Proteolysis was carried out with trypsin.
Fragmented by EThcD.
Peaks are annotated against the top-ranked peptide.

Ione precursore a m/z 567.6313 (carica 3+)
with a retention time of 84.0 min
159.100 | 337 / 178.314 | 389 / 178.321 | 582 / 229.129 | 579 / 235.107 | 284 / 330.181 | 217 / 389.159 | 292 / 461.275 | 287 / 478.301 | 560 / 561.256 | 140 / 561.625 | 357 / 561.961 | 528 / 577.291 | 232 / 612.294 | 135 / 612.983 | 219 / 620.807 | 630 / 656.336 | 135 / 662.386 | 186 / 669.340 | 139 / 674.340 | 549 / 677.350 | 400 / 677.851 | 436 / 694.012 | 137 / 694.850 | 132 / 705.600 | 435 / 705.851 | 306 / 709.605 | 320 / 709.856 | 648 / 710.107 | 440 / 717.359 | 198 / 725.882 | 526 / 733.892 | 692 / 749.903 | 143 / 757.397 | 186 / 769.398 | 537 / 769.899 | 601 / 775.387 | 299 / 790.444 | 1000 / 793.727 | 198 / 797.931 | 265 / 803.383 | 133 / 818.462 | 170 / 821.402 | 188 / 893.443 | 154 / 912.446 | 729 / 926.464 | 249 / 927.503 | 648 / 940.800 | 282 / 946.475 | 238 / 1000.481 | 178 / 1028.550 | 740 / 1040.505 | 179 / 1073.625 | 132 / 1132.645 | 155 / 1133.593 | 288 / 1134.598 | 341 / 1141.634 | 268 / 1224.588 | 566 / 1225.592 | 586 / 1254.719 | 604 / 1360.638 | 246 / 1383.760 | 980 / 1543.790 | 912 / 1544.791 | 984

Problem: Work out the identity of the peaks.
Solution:
159.100 → z1
235.107 → b2
330.181 → b3-H2O
461.275 → b4
478.301 → c4
561.256 → z4
561.625 → p-H2O+++
561.961 → p-H2O+++ isotope
577.291 → y9++
612.294 → y10-NH3++
620.807 → y10++
662.386 → c6
669.340 → z11++
674.340 → z5
677.350 → y11++
677.851 → y11++ isotope
725.882 → z12++
733.892 → y12++
769.398 → z13++
769.899 → z13++ isotope
775.387 → z6
790.444 → c7
893.443 → b8-NH3
912.446 → z7
927.503 → c8
1028.550 → c9
1040.505 → z8
1141.634 → c10
1224.588 → z10
1225.592 → z10+H
1254.719 → c11
1383.760 → c12
1543.790 → c13
1544.791 → c13 isotope

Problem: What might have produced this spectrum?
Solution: FSLLSPQHTLIEC[+57.0215]R
Estimated probability: 0.99